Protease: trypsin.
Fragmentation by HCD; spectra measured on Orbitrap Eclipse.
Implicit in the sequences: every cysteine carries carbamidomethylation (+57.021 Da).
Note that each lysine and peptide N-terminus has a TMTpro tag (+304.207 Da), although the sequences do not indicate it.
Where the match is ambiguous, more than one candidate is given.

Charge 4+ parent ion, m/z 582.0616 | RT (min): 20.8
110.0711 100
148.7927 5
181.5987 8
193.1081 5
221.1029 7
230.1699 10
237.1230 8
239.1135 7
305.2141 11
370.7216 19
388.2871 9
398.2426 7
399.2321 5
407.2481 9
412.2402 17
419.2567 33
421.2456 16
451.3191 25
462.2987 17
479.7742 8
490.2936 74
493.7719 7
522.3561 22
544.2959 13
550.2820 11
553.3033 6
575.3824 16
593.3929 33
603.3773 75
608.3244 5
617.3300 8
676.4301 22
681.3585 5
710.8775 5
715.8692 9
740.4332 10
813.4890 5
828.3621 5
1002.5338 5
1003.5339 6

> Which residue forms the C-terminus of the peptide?
Lysine, symbol K.

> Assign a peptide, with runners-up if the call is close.
NAIHTYTQAGSHM(+15.99)AAK - 0.95; or NAIHTYTQAGSH(+15.99)MAAK - 0.05

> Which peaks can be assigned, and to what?
110.0711 imm H; 221.1029 internal HT-H2O; 239.1135 internal HT; 305.2141 cleaved tag; 370.7216 b4++; 412.2402 b5-H2O++; 419.2567 b1; 421.2456 b5++; 451.3191 y1; 462.2987 a2; 490.2936 b2; 493.7719 b6-H2O++; 522.3561 y2; 544.2959 b7-H2O++; 553.3033 b7++; 575.3824 a3; 593.3929 y3; 603.3773 b3; 608.3244 b8-H2O++; 617.3300 b8++; 676.4301 y4-CH4SO; 681.3585 b10++; 715.8692 b11-H2O++; 740.4332 b4; 813.4890 y5-CH4SO; 1003.5339 y7-H2O

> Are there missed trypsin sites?
No, none.

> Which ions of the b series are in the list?
b1, b2, b3, b4, b5, b7, b8 and b10.

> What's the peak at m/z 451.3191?
The signal at m/z 451.3191 corresponds to y1, namely the last residue (K), charge 1+.